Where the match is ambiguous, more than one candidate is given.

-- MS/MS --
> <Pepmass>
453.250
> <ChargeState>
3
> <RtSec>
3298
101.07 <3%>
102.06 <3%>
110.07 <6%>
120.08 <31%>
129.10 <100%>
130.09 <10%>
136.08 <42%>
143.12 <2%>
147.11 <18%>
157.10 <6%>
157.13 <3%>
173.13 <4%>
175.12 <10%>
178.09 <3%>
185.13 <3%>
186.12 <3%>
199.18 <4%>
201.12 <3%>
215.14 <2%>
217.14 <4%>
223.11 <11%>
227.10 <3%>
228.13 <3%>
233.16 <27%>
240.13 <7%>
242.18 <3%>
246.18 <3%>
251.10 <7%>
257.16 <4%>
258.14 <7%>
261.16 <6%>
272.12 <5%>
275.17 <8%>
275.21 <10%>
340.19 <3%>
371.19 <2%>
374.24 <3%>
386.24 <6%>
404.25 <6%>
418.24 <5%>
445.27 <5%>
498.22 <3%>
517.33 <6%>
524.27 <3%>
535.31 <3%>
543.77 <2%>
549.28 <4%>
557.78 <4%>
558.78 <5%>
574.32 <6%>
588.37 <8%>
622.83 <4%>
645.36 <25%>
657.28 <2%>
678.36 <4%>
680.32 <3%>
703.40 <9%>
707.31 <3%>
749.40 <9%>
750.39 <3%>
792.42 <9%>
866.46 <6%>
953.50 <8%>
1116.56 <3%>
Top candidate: IKYSYDALEKK
Certainty: 99%
PTMs: none
Monoisotopic mass: 1356.7289 Da
Intensity explained: 47%
Bonds covered: 10 of 10
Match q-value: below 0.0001
Precursor neutral mass: 1356.728 Da
Order not fixed by the main ion series: none
Assignments:
y1 147.11
y2 275.21
y3 404.25
y4 517.33
y5 588.37
y6 703.40
y7 866.46
y8 953.50
y9 1116.56
y9 2+ 558.78
y10 2+ 622.83
b2 242.18
y1-H2O 129.10
y1-NH3 130.09
y3-H2O 386.24
imm E 102.06
imm Y 136.08
Looks chimeric with: LFAEAVQK/2 at m/z 453.26, with b2 261.16, y2 275.17, y3 374.24, y4 445.27, y5 574.32, y6 645.36, y7 792.42

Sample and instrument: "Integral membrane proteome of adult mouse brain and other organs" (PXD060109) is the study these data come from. Sample origin: Mus musculus. Recorded for this sample: genotype: wild type; material: intestine; extract: integral membrane fraction (carbonate-extracted); time: adult. Digestion enzyme: trypsin.